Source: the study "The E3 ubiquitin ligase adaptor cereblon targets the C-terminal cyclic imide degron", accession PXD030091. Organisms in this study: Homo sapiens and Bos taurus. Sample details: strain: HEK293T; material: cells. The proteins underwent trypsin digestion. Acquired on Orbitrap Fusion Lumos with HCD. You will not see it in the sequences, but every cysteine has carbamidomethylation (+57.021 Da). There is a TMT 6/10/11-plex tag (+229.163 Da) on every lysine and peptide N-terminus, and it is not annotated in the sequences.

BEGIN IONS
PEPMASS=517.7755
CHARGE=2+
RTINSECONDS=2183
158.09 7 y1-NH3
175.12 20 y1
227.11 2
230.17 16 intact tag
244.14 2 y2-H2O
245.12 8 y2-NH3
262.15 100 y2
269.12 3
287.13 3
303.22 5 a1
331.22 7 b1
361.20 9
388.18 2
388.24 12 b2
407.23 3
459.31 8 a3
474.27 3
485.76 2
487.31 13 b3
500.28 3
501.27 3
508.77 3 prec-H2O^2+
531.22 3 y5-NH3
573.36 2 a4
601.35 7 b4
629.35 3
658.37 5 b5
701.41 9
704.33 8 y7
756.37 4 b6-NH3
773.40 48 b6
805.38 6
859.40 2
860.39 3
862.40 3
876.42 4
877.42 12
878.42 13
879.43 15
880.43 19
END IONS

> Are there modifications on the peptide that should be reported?
No, none.

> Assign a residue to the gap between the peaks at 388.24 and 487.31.
The gap is 99.07, which matches valine (V), residue mass 99.07.

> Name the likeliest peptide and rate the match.
TGVNGDSR
Confidence: very strong, 99%

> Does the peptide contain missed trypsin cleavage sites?
Missed cleavages: none.